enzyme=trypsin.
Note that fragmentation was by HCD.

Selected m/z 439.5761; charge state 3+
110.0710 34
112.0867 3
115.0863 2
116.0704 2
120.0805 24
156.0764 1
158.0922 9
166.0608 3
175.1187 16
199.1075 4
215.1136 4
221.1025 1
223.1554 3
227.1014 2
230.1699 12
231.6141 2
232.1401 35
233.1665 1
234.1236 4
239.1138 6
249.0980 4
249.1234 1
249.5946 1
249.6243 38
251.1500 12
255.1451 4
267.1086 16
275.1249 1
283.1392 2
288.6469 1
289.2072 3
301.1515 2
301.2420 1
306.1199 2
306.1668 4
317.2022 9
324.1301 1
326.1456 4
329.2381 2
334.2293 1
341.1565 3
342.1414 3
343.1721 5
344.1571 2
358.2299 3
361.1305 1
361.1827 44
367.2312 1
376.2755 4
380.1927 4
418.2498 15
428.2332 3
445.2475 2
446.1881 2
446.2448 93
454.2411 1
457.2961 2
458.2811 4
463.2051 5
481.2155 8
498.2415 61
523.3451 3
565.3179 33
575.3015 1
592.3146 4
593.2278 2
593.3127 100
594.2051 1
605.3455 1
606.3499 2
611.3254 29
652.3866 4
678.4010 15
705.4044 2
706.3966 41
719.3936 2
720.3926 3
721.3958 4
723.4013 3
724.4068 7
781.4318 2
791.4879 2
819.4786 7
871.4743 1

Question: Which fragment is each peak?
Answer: 175.1187 (y1); 232.1401 (y2); 361.1827 (y3); 498.2415 (y4); 249.6243 (y4^2); 611.3254 (y5); 306.1668 (y5^2); 724.4068 (y6); 871.4743 (y7); 317.2022 (b1); 446.2448 (b2); 593.3127 (b3); 706.3966 (b4); 819.4786 (b5); 158.0922 (y1-NH3); 215.1136 (y2-NH3); 343.1721 (y3-H2O); 344.1571 (y3-NH3); 481.2155 (y4-NH3); 428.2332 (b2-H2O); 575.3015 (b3-H2O); 289.2072 (a1); 418.2498 (a2); 565.3179 (a3); 678.4010 (a4); 791.4879 (a5); 223.1554 (internal LH-CO); 239.1138 (internal HE-CO); 249.0980 (internal HE-H2O); 251.1500 (internal LH); 267.1086 (internal HE); 306.1199 (internal HEG-H2O); 324.1301 (internal HEG); 380.1927 (internal LHE); 110.0710 (imm(H)); 112.0867 (imm(R-NH3)); 120.0805 (imm(F)); 230.1699 (tag ion)

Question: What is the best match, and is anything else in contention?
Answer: [TMT6plex]-SEFLLHEGR
Match confidence: very strong, 99%

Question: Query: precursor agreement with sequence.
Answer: The mass error is -1.7 ppm, as the calculated m/z is 439.5769.

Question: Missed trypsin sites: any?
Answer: There are none.

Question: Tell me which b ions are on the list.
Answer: b1, b2, b3, b4 and b5.